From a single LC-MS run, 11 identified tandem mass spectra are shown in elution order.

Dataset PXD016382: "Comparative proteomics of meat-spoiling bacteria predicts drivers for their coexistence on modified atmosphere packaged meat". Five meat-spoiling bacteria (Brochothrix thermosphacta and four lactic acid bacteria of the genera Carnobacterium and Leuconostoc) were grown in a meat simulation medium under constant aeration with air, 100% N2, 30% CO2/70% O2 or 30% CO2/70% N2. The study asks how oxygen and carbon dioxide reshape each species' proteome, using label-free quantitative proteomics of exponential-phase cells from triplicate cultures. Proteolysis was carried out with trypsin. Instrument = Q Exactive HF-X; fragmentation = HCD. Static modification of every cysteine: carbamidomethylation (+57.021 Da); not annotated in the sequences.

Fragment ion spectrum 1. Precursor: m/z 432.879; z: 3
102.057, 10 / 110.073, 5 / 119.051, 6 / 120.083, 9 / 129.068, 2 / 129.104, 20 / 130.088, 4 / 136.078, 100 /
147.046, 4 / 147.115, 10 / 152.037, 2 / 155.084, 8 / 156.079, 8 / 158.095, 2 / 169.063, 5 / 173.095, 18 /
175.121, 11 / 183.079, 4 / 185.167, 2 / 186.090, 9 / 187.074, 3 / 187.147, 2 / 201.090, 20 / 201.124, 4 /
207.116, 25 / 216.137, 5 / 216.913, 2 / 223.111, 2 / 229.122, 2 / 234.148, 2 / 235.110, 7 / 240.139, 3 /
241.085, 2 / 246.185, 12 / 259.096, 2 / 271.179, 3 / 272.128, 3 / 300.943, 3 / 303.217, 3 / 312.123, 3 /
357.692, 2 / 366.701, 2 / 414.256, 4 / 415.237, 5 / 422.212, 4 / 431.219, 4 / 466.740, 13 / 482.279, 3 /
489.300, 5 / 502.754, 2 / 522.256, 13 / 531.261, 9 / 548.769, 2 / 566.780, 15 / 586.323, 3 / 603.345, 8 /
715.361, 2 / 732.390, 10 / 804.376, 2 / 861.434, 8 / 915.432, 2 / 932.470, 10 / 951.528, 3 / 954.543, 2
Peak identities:
| m/z | ion |
|---|---|
| 147.115 | y1 |
| 303.217 | y2 |
| 489.300 | y3 |
| 603.345 | y4 |
| 732.390 | y5 |
| 366.701 | y5(2+) |
| 861.434 | y6 |
| 431.219 | y6(2+) |
| 932.470 | y7 |
| 466.740 | y7(2+) |
| 531.261 | y8(2+) |
| 566.780 | y9(2+) |
| 235.110 | b2 |
| 129.104 | y1-H2O |
| 130.088 | y1-NH3 |
| 586.323 | y4-NH3 |
| 715.361 | y5-NH3 |
| 357.692 | y5-H2O(2+) |
| 422.212 | y6-H2O(2+) |
| 522.256 | y8-H2O(2+) |
| 207.116 | a2 |
| 173.095 | int AE-CO |
| 183.079 | int AE-H2O |
| 201.090 | int AE |
| 241.085 | int EE-H2O |
| 259.096 | int EE |
| 272.128 | int AEA |
| 102.057 | Imm-E |
| 136.078 | Imm-Y |
Sequence: YAEAEENWRK selected as M+1
Match confidence: high, 99%
Lower-ranked matches: none found
PTMs: none
Chemical formula: C57H82N16O19
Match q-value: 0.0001
Organism: Carnobacterium divergens

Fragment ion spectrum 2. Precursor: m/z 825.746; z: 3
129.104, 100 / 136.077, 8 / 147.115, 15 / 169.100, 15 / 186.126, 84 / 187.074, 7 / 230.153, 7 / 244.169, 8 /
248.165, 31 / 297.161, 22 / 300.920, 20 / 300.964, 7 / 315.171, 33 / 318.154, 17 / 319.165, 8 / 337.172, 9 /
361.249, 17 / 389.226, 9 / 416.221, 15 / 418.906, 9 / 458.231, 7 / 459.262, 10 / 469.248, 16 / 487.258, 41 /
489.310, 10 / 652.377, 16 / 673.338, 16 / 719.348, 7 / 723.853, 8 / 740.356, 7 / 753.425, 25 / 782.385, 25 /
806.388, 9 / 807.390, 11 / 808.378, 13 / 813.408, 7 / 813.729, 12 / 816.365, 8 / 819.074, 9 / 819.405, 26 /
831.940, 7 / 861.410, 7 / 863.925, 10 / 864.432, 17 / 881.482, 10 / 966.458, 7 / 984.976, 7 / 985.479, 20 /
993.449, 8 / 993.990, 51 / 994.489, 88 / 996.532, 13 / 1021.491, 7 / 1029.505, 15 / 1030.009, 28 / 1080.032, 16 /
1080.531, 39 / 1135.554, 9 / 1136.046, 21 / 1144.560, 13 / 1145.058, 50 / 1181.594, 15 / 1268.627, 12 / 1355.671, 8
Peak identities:
| m/z | ion |
|---|---|
| 147.115 | y1 |
| 248.165 | y2 |
| 361.249 | y3 |
| 489.310 | y4 |
| 652.377 | y5 |
| 753.425 | y6 |
| 881.482 | y7 |
| 1181.594 | y10 |
| 1268.627 | y11 |
| 1355.671 | y12 |
| 863.925 | y15(2+) |
| 993.990 | y17(2+) |
| 1029.505 | y18(2+) |
| 1080.032 | y19(2+) |
| 1144.560 | y20(2+) |
| 186.126 | b2 |
| 315.171 | b3 |
| 416.221 | b4 |
| 487.258 | b5 |
| 129.104 | y1-H2O |
| 230.153 | y2-H2O |
| 984.976 | y17-H2O(2+) |
| 985.479 | y17-NH3(2+) |
| 1135.554 | y20-H2O(2+) |
| 1136.046 | y20-NH3(2+) |
| 169.100 | b2-NH3 |
| 297.161 | b3-H2O |
| 469.248 | b5-H2O |
| 459.262 | a5 |
| 819.074 | precursor-H2O(3+) |
| 819.405 | precursor-NH3(3+) |
| 187.074 | int GE |
| 389.226 | int PYK |
| 719.348 | int PYKENS |
| 136.077 | Imm-Y |
| 864.432 | y15(2+) 13C |
| 994.489 | y17(2+) 13C |
| 1030.009 | y18(2+) 13C |
| 1080.531 | y19(2+) 13C |
| 1145.058 | y20(2+) 13C |
Sequence: GKETAPYKENSSGENQTYQLTK selected as M+2
Match confidence: high, 98%
Lower-ranked matches: none found
PTMs: none
Chemical formula: C105H165N29O40
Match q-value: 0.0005
Organism: Carnobacterium divergens

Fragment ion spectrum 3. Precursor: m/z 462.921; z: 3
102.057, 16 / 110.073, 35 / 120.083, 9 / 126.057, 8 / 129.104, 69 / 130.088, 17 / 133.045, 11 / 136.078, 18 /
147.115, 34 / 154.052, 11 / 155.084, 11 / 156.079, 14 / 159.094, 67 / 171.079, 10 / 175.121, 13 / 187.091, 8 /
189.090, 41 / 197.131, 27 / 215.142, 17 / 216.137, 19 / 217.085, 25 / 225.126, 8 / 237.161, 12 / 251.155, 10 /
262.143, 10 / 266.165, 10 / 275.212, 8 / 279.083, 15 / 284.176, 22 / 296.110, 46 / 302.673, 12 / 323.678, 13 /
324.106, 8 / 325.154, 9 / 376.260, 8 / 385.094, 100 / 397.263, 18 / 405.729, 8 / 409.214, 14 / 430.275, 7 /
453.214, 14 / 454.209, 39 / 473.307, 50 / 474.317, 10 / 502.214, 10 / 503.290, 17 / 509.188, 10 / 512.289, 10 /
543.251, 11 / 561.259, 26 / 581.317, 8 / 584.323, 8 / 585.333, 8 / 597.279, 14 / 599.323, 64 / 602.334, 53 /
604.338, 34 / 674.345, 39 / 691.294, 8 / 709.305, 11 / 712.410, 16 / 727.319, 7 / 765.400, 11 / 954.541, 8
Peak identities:
| m/z | ion |
|---|---|
| 147.115 | y1 |
| 284.176 | y2 |
| 397.263 | y3 |
| 512.289 | y4 |
| 599.323 | y5 |
| 712.410 | y6 |
| 954.541 | y8 |
| 585.333 | y10(2+) |
| 217.085 | b2 |
| 561.259 | b5 |
| 674.345 | b6 |
| 129.104 | y1-H2O |
| 130.088 | y1-NH3 |
| 266.165 | y2-H2O |
| 581.317 | y5-H2O |
| 543.251 | b5-H2O |
| 189.090 | a2 |
| 453.214 | int SDLH |
| 102.057 | Imm-E |
| 110.073 | Imm-H |
Sequence: SESKEIISDLHK selected as M+1
Match confidence: high, 99%
Lower-ranked matches: none found
PTMs: none
Chemical formula: C59H100N16O22
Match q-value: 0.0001
Organism: Carnobacterium divergens

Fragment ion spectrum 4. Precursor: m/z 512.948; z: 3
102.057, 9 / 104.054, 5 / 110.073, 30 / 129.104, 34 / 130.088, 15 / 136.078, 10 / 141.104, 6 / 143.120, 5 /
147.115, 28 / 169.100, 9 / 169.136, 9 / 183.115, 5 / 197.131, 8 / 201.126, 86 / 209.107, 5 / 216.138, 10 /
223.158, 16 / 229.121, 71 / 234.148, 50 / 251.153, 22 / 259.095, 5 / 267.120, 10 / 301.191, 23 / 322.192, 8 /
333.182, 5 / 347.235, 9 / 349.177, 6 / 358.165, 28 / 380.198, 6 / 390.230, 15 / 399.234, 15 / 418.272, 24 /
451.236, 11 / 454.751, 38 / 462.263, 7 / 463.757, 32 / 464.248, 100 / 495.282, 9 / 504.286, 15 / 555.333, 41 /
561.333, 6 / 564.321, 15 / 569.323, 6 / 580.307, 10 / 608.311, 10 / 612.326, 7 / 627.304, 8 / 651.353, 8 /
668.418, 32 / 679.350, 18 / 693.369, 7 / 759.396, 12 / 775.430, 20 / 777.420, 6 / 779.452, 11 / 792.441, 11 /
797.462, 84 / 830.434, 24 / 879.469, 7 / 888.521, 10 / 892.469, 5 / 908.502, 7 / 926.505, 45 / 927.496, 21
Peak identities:
| m/z | ion |
|---|---|
| 147.115 | y1 |
| 234.148 | y2 |
| 349.177 | y3 |
| 462.263 | y4 |
| 561.333 | y5 |
| 129.104 | y1-H2O |
| 130.088 | y1-NH3 |
| 216.138 | y2-H2O |
| 102.057 | Imm-E |
| 136.078 | Imm-Y |
Sequence: QAYNKQELVLDSK selected as M+1
Match confidence: fairly high, 85%
Lower-ranked matches: none of these (very low, 15%)
PTMs: none
Chemical formula: C67H110N18O23
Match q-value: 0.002
Organism: Carnobacterium divergens

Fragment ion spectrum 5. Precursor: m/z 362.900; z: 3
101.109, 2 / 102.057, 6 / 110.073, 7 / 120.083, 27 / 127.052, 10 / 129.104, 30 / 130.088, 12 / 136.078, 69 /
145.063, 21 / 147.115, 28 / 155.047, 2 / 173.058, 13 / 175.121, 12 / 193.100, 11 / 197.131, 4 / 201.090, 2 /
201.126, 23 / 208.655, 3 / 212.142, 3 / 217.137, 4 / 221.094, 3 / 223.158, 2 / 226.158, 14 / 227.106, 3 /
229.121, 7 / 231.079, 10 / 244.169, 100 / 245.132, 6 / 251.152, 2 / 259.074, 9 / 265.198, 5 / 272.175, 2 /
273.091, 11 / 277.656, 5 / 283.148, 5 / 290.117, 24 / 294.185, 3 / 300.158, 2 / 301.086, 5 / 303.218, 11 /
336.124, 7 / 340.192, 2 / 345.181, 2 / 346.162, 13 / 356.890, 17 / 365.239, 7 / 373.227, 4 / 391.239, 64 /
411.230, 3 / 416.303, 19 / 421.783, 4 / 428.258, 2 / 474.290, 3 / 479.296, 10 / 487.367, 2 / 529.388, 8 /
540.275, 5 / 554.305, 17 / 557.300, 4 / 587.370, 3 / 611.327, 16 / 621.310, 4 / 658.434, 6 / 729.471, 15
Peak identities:
| m/z | ion |
|---|---|
| 175.121 | y1 |
| 303.218 | y2 |
| 416.303 | y3 |
| 208.655 | y3(2+) |
| 529.388 | y4 |
| 265.198 | y4(2+) |
| 658.434 | y5 |
| 729.471 | y6 |
| 365.239 | y6(2+) |
| 421.783 | y7(2+) |
| 479.296 | y8(2+) |
| 428.258 | b4 |
| 557.300 | b5 |
| 227.106 | b2-NH3 |
| 340.192 | b3-NH3 |
| 411.230 | b4-NH3 |
| 540.275 | b5-NH3 |
| 101.109 | a1 |
| 356.890 | precursor-NH3(3+) |
| 102.057 | Imm-E |
Sequence: KDIAEILKR selected as M+1
Match confidence: high, 99%
Lower-ranked matches: none found
PTMs: none
Chemical formula: C48H88N14O14
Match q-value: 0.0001
Organism: Carnobacterium divergens

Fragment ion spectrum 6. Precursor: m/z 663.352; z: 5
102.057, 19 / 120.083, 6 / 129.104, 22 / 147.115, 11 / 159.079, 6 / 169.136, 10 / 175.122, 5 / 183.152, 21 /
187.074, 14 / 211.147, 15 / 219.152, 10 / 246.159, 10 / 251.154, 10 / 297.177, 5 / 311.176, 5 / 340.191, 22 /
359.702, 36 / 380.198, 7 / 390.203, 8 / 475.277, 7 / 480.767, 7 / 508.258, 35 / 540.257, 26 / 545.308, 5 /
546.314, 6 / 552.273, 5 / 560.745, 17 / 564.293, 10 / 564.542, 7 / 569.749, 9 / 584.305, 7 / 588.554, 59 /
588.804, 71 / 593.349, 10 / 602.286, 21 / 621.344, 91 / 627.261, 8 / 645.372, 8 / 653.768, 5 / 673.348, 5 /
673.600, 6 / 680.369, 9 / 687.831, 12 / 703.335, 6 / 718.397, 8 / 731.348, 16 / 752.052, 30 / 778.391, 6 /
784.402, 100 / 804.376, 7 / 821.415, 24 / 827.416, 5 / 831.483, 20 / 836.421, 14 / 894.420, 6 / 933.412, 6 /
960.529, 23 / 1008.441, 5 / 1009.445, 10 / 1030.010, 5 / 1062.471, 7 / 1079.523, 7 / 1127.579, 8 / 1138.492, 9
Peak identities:
| m/z | ion |
|---|---|
| 147.115 | y1 |
| 390.203 | y3 |
| 602.286 | y5 |
| 703.335 | y6 |
| 804.376 | y7 |
| 1062.471 | y9 |
| 687.831 | y12(2+) |
| 731.348 | y13(2+) |
| 836.421 | y15(2+) |
| 1127.579 | y20(2+) |
| 752.052 | y20(3+) |
| 784.402 | y21(3+) |
| 827.416 | y22(3+) |
| 251.154 | b2 |
| 380.198 | b3 |
| 508.258 | b4 |
| 621.344 | b5 |
| 311.176 | b5(2+) |
| 718.397 | b6 |
| 359.702 | b6(2+) |
| 831.483 | b7 |
| 960.529 | b8 |
| 480.767 | b8(2+) |
| 129.104 | y1-H2O |
| 593.349 | a5 |
| 183.152 | int LP-CO |
| 211.147 | int LP |
| 340.191 | int PIE |
| 552.273 | int PPVEE |
| 680.369 | int PPVEEK |
| 102.057 | Imm-E |
Sequence: IHEQLPIEPPVEEKPISPSKEETTPDNEK selected as M+2
Match confidence: high, 99%
Lower-ranked matches: none found
PTMs: none
Chemical formula: C145H232N36O52
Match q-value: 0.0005
Organism: Carnobacterium divergens

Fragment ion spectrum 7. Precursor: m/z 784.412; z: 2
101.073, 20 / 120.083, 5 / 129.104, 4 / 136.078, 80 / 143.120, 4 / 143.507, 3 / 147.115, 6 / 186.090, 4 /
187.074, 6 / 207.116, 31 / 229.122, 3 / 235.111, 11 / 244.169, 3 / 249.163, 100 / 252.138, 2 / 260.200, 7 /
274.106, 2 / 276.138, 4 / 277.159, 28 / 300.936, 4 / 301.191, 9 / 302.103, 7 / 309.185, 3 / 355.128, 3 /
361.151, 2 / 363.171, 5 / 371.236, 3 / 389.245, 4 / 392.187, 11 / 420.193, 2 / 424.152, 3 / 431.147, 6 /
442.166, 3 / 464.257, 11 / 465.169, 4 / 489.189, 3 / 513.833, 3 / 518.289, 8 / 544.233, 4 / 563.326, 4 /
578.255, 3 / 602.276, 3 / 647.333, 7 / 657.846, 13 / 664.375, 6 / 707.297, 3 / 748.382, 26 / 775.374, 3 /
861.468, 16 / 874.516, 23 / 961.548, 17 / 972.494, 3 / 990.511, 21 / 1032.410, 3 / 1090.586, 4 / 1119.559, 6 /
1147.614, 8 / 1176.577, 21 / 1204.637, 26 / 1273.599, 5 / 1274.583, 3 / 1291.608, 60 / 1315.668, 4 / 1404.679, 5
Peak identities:
| m/z | ion |
|---|---|
| 147.115 | y1 |
| 244.169 | y2 |
| 301.191 | y3 |
| 464.257 | y4 |
| 563.326 | y5 |
| 664.375 | y6 |
| 874.516 | y8 |
| 961.548 | y9 |
| 1090.586 | y10 |
| 1147.614 | y11 |
| 1204.637 | y12 |
| 235.111 | b2 |
| 363.171 | b3 |
| 420.193 | b4 |
| 129.104 | y1-H2O |
| 1315.668 | y13-NH3 |
| 657.846 | y13-H2O(2+) |
| 207.116 | a2 |
| 274.106 | int GES |
| 101.073 | Imm-Q |
| 120.083 | Imm-F |
| 136.078 | Imm-Y |
Sequence: SFQGGESPLTVYGPK selected as M+1
Match confidence: fairly high, 90%
Lower-ranked matches: none found
PTMs: none
Chemical formula: C71H107N17O23
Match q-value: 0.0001
Organism: Carnobacterium divergens

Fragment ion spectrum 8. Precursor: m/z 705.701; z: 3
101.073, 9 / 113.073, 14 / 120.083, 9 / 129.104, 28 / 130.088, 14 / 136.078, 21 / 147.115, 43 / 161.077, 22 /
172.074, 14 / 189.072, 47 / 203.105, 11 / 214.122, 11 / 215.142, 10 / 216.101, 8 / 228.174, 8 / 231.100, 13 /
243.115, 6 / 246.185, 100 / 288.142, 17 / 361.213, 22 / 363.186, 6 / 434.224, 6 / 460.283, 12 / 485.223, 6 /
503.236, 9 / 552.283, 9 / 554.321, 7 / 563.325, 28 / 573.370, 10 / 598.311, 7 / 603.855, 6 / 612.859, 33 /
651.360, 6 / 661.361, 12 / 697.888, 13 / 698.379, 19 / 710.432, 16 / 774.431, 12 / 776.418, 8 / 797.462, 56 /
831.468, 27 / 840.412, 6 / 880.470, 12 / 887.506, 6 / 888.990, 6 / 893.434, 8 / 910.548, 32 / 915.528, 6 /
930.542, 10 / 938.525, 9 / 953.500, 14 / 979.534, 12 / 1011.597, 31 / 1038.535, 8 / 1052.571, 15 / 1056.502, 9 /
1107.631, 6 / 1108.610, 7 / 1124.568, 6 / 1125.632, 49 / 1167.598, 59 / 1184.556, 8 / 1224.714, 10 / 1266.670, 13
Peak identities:
| m/z | ion |
|---|---|
| 147.115 | y1 |
| 246.185 | y2 |
| 661.361 | y6 |
| 831.468 | y8 |
| 930.542 | y9 |
| 231.100 | b2 |
| 893.434 | b7 |
| 1056.502 | b8 |
| 1184.556 | b9 |
| 129.104 | y1-H2O |
| 130.088 | y1-NH3 |
| 228.174 | y2-H2O |
| 203.105 | a2 |
| 101.073 | Imm-Q |
| 120.083 | Imm-F |
| 136.078 | Imm-Y |
Sequence: TEMIRDFYQVGLANETVK selected as M+1
Match confidence: high, 99%
Lower-ranked matches: none found
PTMs: none
Chemical formula: C93H148N24O30S
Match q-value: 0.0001
Organism: Carnobacterium divergens

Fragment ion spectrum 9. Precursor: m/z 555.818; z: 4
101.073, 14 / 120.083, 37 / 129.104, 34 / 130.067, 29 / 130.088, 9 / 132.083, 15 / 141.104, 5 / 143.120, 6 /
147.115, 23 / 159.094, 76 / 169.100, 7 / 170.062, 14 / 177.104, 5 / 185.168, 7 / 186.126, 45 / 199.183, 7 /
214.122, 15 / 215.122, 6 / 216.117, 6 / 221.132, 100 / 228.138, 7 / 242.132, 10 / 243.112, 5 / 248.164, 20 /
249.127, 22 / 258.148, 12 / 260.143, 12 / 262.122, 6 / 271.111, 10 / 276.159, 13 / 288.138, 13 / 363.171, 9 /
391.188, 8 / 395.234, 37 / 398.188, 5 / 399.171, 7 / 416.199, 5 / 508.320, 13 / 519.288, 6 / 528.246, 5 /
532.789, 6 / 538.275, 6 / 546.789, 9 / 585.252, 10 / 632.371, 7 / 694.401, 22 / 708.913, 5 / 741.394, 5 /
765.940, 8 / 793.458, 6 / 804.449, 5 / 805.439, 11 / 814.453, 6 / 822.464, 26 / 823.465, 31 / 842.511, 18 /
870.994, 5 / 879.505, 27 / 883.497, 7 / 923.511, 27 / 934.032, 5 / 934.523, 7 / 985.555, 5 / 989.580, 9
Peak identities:
| m/z | ion |
|---|---|
| 147.115 | y1 |
| 276.159 | y2 |
| 391.188 | y3 |
| 519.288 | y4 |
| 260.143 | y4(2+) |
| 632.371 | y5 |
| 842.511 | y7 |
| 989.580 | y8 |
| 708.913 | y12(2+) |
| 765.940 | y13(2+) |
| 879.505 | y15(2+) |
| 249.127 | b2 |
| 363.171 | b3 |
| 129.104 | y1-H2O |
| 130.088 | y1-NH3 |
| 258.148 | y2-H2O |
| 814.453 | y14-NH3(2+) |
| 870.994 | y15-NH3(2+) |
| 221.132 | a2 |
| 120.083 | Imm-F |
Sequence: TFNVLNNADIKFPIIKDEK selected as M+1
Match confidence: high, 98%
Lower-ranked matches: none found
PTMs: none
Chemical formula: C102H163N25O30
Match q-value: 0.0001
Organism: Carnobacterium divergens

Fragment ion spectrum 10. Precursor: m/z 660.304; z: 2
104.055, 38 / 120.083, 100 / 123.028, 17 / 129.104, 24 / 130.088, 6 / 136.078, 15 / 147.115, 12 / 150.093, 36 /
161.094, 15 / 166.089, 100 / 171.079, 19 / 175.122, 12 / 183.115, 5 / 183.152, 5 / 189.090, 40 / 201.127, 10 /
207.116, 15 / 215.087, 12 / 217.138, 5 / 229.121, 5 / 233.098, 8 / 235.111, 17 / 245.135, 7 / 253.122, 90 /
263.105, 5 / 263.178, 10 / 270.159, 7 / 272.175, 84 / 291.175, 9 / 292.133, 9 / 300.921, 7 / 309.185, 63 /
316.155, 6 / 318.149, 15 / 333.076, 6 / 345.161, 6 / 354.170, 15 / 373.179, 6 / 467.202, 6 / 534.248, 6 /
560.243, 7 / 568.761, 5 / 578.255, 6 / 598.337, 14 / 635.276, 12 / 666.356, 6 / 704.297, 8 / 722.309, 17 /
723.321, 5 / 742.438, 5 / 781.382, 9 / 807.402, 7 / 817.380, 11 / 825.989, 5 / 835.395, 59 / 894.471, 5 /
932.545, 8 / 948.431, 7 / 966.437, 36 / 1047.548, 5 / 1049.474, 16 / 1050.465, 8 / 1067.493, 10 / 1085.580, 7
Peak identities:
| m/z | ion |
|---|---|
| 166.089 | y1 |
| 253.122 | y2 |
| 354.170 | y3 |
| 373.179 | b3 |
| 635.276 | b5 |
| 722.309 | b6 |
| 835.395 | b7 |
| 966.437 | b8 |
| 1067.493 | b9 |
| 534.248 | b9(2+) |
| 235.111 | y2-H2O |
| 467.202 | y4-H2O |
| 704.297 | b6-H2O |
| 817.380 | b7-H2O |
| 948.431 | b8-H2O |
| 1049.474 | b9-H2O |
| 1050.465 | b9-NH3 |
| 568.761 | b10-H2O(2+) |
| 807.402 | a7 |
| 161.094 | int TS-CO |
| 171.079 | int TS-H2O |
| 183.115 | int SL-H2O |
| 189.090 | int TS |
| 201.127 | int SL |
| 215.087 | int MT-H2O |
| 217.138 | int LM-CO |
| 233.098 | int MT |
| 245.135 | int LM |
| 263.105 | int DF |
| 316.155 | int DSL |
| 104.055 | Imm-M |
| 120.083 | Imm-F |
Sequence: KEDFDSLMTSF
Match confidence: high, 99%
Lower-ranked matches: none found
PTMs: none
Chemical formula: C58H86N12O21S
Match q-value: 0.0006
Organism: Carnobacterium divergens

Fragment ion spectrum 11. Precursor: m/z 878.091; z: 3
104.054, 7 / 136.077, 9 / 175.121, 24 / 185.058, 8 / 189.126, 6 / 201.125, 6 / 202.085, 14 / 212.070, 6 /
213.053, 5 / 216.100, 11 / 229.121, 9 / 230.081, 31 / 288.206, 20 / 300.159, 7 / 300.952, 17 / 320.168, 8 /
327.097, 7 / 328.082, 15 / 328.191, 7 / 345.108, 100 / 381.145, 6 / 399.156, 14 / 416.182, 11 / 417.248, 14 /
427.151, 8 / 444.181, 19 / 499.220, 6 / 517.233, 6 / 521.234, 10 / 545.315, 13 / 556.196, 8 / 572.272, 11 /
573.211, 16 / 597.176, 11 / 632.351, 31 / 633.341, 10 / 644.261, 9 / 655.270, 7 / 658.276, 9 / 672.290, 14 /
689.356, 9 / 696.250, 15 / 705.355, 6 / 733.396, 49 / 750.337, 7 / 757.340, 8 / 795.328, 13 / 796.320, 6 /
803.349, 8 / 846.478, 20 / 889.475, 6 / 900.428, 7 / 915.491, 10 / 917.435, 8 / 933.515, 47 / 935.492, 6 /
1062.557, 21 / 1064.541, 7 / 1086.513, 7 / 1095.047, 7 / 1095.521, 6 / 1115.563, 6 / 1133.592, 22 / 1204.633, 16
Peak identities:
| m/z | ion |
|---|---|
| 175.121 | y1 |
| 288.206 | y2 |
| 417.248 | y3 |
| 545.315 | y4 |
| 632.351 | y5 |
| 733.396 | y6 |
| 846.478 | y7 |
| 933.515 | y8 |
| 1062.557 | y9 |
| 1133.592 | y10 |
| 1204.633 | y11 |
| 1095.047 | y19(2+) |
| 230.081 | b2 |
| 345.108 | b3 |
| 444.181 | b4 |
| 672.290 | b6 |
| 915.491 | y8-H2O |
| 212.070 | b2-H2O |
| 213.053 | b2-NH3 |
| 327.097 | b3-H2O |
| 328.082 | b3-NH3 |
| 427.151 | b4-NH3 |
| 556.196 | b5-NH3 |
| 655.270 | b6-NH3 |
| 202.085 | a2 |
| 416.182 | a4 |
| 201.125 | int SL |
| 216.100 | int SQ |
| 229.121 | int VE |
| 300.159 | int DLA |
| 328.191 | int VEV |
| 136.077 | Imm-Y |
Sequence: DNDVEVVYLEDLAAESLTSQELR with an aluminium ion in place of three protons (+23.958 Da) (unlocalised)
Match confidence: fairly high, 90%
Lower-ranked matches: none found
Organism: Carnobacterium divergens